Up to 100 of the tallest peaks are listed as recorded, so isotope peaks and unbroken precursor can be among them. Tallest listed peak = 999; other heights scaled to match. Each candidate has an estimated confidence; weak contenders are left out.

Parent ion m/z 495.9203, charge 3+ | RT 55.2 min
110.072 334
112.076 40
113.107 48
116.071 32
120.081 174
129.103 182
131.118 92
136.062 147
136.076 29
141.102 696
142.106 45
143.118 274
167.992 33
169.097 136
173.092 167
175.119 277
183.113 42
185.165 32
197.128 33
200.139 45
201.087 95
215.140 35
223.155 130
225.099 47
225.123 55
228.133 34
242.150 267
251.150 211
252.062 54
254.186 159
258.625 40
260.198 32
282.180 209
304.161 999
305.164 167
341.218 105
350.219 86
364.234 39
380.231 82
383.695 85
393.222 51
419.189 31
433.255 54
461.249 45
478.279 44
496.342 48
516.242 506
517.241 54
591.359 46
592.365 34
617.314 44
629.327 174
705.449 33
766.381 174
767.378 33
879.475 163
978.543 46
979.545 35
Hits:
1. S[+79.9663]VLQVLHIPDER, probability 99%
Mods: phosphorylation on S1
Calculated monoisotopic mass: 1484.7388 Da
Error: +0.2 ppm
Matched intensity: 61%
Cleavages seen: 8 of 11
Neutral mass: 1484.739 Da
Stretches of unproven order: S1-Q4
Fragment assignments: 110.072: immonium H | 169.097: b2-H3PO4 | 175.119: y1 | 200.139: int(QV-CO) | 223.155: int(LH-CO) | 228.133: int(QV) | 242.150: int(LQ) | 251.150: int(LH) | 258.625: y4 2+ | 282.180: b3-H3PO4 | 304.161: y2 | 305.164: y2 iso1 | 341.218: int(VLQ) | 350.219: int(VLH) | 364.234: int(LHI) | 380.231: b7-H3PO4 2+ | 383.695: y6 2+ | 419.189: y3 | 478.279: int(QVLH) | 516.242: y4 | 517.241: y4 iso1 | 629.327: y5 | 766.381: y6 | 767.378: y6 iso1 | 879.475: y7 | 978.543: y8 | 979.545: y8 iso1

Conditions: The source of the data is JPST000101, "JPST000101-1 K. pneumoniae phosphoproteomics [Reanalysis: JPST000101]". Species sampled: Klebsiella pneumoniae. Sample conditions: extract: phosphopeptide enrichment. Proteolytic enzyme: trypsin. These spectra were measured on TripleTOF 5600.